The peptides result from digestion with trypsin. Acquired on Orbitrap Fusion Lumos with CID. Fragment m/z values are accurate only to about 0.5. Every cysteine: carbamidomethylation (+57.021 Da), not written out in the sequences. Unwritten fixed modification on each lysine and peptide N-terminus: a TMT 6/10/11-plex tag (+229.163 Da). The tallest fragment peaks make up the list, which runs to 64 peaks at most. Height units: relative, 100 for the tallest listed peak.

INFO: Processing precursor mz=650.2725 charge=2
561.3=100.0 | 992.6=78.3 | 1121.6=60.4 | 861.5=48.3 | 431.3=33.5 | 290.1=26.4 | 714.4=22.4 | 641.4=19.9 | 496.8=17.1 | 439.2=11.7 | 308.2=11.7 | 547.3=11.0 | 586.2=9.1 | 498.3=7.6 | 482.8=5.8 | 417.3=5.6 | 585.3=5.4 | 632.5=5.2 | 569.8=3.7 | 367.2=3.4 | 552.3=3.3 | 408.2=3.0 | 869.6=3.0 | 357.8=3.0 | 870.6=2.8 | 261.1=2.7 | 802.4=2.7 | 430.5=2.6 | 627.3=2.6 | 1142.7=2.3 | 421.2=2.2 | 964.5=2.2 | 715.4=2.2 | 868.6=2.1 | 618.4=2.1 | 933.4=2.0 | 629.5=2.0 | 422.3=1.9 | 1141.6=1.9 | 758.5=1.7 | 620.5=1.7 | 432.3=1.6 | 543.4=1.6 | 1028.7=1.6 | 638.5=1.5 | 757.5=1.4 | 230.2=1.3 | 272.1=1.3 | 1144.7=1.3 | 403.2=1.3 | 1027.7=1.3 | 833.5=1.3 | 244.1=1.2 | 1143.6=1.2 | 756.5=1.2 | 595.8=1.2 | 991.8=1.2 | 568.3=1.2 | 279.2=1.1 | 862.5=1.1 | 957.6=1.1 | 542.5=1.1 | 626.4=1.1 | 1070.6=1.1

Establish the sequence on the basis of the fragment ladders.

Precursor at m/z 650.2725 and 2+, hence neutral mass 1298.530 Da.

y ions: C-terminus first, starting mass water plus a proton (19.018):
y2 308.2: +289.2 = a gap that may be C(+57.02) + E (this step gives no order)
y3 439.2: +131.0 = M
y4 586.2: +147.0 = F
y6 802.4: +216.2 = a gap that may be D + T, or E + S (this step gives no order)
y7 933.4: +131.0 = M
Remainder from the last y ion to MH+: 366.1 = H with the terminal +229.16

Reading the b ions from the N-terminus, with a proton (1.007) as the start:
b1 367.2: +366.2 = H with the terminal +229.16
b2 498.3: +131.1 = M
b3 585.3: +87.0 = S
b4 714.4: +129.1 = E
b5 861.5: +147.1 = F
b6 992.6: +131.1 = M
b7 1121.6: +129.0 = E
Between the last b ion and the whole peptide (MH+ - H2O): 159.9 = C(+57.02)

It matches HMSEFMEC, which is 1298.530 Da by calculation.

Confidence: very strong
Assigned peaks: 561.3 = b7++, 992.6 = b6+, 1121.6 = b7+, 861.5 = b5+, 431.3 = b5++, 290.1 = y2-H2O+, 714.4 = b4+, 641.4 = prec-H2O++, 496.8 = b6++, 439.2 = y3+, 308.2 = y2+, 586.2 = y4+, 498.3 = b2+, 585.3 = b3+, 367.2 = b1+, 357.8 = b4++, 802.4 = y6+, 421.2 = y3-H2O+, 964.5 = a6+, 933.4 = y7+, 862.5 = b5+ 13C